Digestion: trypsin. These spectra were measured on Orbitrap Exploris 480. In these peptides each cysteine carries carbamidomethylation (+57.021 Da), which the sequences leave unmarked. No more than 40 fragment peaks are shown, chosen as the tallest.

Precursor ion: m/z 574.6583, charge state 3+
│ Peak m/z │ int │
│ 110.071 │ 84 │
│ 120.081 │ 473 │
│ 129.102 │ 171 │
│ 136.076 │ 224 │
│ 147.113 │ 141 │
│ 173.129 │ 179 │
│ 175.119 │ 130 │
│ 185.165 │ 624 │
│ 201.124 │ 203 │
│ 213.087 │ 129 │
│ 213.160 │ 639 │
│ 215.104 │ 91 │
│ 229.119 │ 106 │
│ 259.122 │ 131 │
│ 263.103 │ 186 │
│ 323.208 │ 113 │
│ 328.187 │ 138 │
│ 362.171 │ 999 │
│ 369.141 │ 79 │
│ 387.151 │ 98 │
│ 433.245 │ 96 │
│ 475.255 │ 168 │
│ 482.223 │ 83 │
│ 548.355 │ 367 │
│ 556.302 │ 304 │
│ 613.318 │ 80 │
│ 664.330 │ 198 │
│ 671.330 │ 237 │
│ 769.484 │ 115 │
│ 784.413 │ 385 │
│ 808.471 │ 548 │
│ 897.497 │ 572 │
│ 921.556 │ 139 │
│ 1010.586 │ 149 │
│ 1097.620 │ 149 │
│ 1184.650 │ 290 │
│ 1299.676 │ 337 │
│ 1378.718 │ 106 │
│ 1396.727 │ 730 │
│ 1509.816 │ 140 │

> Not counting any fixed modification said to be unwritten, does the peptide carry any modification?
Negative.

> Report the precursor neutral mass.
(m/z − 1.00728) × 3 = 1720.953 Da.

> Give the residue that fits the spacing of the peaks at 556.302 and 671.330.
Gap: 115.028 | Match: aspartate (D) | Residue mass: 115.027

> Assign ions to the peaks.
1396.73: y12
213.16: b2
185.17: a2
897.50: y7
784.41: y6
1299.68: y11
556.30: y4
1184.65: y10
671.33: y5
201.12: internal SI
173.13: internal SI-CO
1097.62: y9
1010.59: y8
1509.82: y13
175.12: y1
213.09: internal PD
229.12: internal LD
1378.72: y12-H2O
387.15: internal PDSS
110.07: H immonium
613.32: internal PDSSIL

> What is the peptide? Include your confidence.
VILPDSSILLDHMLR
Confidence: very high, 99%

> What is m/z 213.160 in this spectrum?
Peak m/z 213.160 -> b2: the first 2 residues (VI), charge 1+.

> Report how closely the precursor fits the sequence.
The error is -0.9 ppm relative to the theoretical m/z of 574.6588.

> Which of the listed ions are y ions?
y1, y4, y5, y6, y7, y8, y9, y10, y11, y12 and y13.